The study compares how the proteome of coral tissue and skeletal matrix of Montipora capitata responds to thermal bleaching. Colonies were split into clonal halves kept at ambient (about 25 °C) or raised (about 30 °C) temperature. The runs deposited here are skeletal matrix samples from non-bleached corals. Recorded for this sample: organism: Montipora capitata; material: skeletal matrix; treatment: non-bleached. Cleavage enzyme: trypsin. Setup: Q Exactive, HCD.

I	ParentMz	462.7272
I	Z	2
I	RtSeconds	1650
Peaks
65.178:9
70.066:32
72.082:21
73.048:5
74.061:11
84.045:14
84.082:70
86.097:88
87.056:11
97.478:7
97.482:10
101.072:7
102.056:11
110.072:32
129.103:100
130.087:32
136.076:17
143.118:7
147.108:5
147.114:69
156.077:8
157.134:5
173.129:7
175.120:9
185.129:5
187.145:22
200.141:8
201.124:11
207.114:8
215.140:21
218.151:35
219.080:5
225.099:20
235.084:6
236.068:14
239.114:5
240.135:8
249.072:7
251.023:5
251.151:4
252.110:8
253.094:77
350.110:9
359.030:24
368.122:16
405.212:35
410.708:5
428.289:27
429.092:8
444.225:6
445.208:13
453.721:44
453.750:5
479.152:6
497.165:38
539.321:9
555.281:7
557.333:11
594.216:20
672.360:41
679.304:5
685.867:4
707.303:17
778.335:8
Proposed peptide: DHDEPLAK
Match confidence: 0.99
Elemental formula: C39H61N11O15
Error: +5.4 ppm
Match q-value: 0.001
Precursor neutral mass: 923.440 Da
Order not fixed by the main ion series: none
Marked peaks: 70.066 (imm(P)) | 84.045 (imm(E-H2O)) | 84.082 (imm(K-NH3)) | 86.097 (imm(L/I)) | 102.056 (imm(E)) | 110.072 (imm(H)) | 129.103 (y1-H2O+) | 130.087 (y1-NH3+) | 147.114 (y1+) | 157.134 (LA-CO internal) | 185.129 (LA internal) | 200.141 (y2-H2O+) | 201.124 (y2-NH3+) | 218.151 (y2+) | 225.099 (a2+) | 235.084 (b2-H2O+) | 253.094 (b2+) | 350.110 (b3-H2O+) | 368.122 (b3+) | 405.212 (y7++) | 428.289 (y4+) | 453.721 (precursor-H2O++) | 479.152 (b4-H2O+) | 497.165 (b4+) | 539.321 (y5-H2O+) | 557.333 (y5+) | 594.216 (b5+) | 672.360 (y6+) | 679.304 (a6+) | 707.303 (b6+) | 778.335 (b7+)